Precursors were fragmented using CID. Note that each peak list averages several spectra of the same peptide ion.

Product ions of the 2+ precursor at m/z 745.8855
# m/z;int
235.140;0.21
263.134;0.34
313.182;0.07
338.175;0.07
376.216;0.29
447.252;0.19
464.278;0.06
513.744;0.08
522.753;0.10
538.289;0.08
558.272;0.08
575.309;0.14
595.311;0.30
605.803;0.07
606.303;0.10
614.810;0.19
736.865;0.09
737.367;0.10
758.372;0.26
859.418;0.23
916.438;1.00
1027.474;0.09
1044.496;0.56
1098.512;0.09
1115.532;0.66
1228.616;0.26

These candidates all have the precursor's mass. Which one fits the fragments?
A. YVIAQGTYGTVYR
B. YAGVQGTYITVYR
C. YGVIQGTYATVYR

It is A, YVIAQGTYGTVYR.

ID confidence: 99%
Labelled peaks:
- 916.438: y8
- 1115.532: y10
- 1044.496: y9
- 263.134: b2
- 595.311: y5
- 376.216: b3
- 758.372: y6
- 1228.616: y11
- 859.418: y7
- 235.140: a2
- 614.810: y11^2
- 447.252: b4
- 575.309: b5
- 737.367: parent-NH3^2
- 522.753: y9^2
- 606.303: y11-NH3^2
- 1027.474: y9-NH3
- 736.865: parent-H2O^2
- 1098.512: y10-NH3
- 513.744: y9-H2O^2
- 558.272: y10^2
- 538.289: y4
- 605.803: y11-H2O^2
- 338.175: y2
- 313.182: internal IAQ